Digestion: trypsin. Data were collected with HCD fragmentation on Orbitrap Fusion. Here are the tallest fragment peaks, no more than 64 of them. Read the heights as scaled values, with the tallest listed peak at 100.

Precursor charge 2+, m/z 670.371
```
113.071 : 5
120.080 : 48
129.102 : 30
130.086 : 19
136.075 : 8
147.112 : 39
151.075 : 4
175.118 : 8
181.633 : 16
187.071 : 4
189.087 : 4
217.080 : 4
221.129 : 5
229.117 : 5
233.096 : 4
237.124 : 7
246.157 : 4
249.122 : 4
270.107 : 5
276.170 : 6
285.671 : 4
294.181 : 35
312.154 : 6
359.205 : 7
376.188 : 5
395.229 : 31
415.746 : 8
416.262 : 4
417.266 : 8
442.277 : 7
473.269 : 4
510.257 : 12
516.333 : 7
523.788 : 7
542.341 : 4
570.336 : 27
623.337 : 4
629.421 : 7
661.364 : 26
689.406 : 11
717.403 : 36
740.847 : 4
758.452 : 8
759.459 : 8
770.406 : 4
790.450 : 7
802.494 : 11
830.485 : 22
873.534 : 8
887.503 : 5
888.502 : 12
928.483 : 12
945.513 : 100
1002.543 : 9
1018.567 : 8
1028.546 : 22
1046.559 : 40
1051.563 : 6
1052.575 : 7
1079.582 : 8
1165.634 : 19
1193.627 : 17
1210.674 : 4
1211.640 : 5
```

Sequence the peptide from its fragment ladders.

Neutral mass 1338.727 Da (precursor m/z 670.371, 2+).

The y ladder begins at 19.018 (water plus a proton) and is read from the C-terminus:
y1 147.112: +128.094 = K
y2 294.181: +147.069 = F
y3 395.229: +101.048 = T
y4 510.257: +115.028 = D
y5 623.337: +113.080 = L/I
y6 770.406: +147.069 = F
Taking the last y ion from MH+ leaves 569.33 = a gap, left open

b ions read from the N-terminal end; the starting point is a proton (1.007):
b 442.277: +441.270 = a gap, left open
b 570.336: +128.059 = Q
b 717.403: +147.067 = F
b 830.485: +113.082 = L/I
b 945.513: +115.028 = D
b 1046.559: +101.046 = T
b 1193.627: +147.068 = F
What remains between the final b ion and the whole peptide (MH+, less water)? 128.10 = K

These steps get as far as [441.270]QFLDTFK, leaving the gaps open. I and L are not distinguished.

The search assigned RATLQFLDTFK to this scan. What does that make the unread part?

441.270: RATL, 441.270 by calculation
The peptide's calculated mass is 1338.730 Da.

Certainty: firm
Annotated peaks:
  147.112 y1
  294.181 y2
  395.229 y3
  510.257 y4
  623.337 y5
  770.406 y6
  442.277 b4
  570.336 b5
  285.671 b5²⁺
  717.403 b6
  359.205 b6²⁺
  830.485 b7
  415.746 b7²⁺
  945.513 b8
  1046.559 b9
  523.788 b9²⁺
  1193.627 b10
  129.102 y1-H2O
  130.086 y1-NH3
  276.170 y2-H2O
  928.483 b8-NH3
  1028.546 b9-H2O
  542.341 a5
  689.406 a6
  802.494 a7
  1018.567 a9
  1165.634 a10
  661.364 p-H2O²⁺
  189.087 DT-CO internal
  217.080 DT internal
  221.129 TF-CO internal
  229.117 LD internal
  249.122 TF internal
  376.188 FLD internal
  120.080 immonium F